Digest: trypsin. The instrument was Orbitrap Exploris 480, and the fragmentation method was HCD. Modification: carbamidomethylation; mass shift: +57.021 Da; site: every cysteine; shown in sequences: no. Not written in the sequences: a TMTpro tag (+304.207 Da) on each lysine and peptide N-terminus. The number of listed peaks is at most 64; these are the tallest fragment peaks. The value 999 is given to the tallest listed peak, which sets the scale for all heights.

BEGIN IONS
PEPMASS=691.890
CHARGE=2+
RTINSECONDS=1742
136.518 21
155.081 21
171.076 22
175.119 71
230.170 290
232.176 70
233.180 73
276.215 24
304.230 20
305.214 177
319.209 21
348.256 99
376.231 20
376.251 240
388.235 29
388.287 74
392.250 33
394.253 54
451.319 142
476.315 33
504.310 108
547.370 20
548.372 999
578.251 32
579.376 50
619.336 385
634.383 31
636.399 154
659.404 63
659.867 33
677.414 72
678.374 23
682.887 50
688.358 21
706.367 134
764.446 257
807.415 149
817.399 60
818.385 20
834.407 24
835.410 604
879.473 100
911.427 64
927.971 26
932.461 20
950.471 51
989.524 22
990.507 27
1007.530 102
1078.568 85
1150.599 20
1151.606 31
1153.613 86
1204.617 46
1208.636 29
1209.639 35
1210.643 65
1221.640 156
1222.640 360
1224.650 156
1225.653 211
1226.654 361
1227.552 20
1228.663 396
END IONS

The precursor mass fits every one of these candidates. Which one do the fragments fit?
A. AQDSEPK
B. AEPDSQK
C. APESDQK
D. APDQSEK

Best fit: A
Totals of matched b and y ions: 12 for A, 5 for B, 5 for C and 4 for D.

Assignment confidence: confident
Fragment ions: 548.372: y2+, 835.410: b5+, 619.336: b3+, 764.446: y4+, 376.251: b1+, 305.214: cleaved tag, 807.415: a5+, 451.319: y1+, 706.367: b4+, 504.310: b2+, 1007.530: y6+, 879.473: y5+, 348.256: a1+, 677.414: y3+, 659.404: y3-H2O+, 817.399: b5-H2O+, 682.887: precursor-H2O++, 476.315: a2+, 990.507: y6-NH3+, 678.374: a4+, 989.524: y6-H2O+, 688.358: b4-H2O+, 818.385: b5-NH3+, 932.461: b6+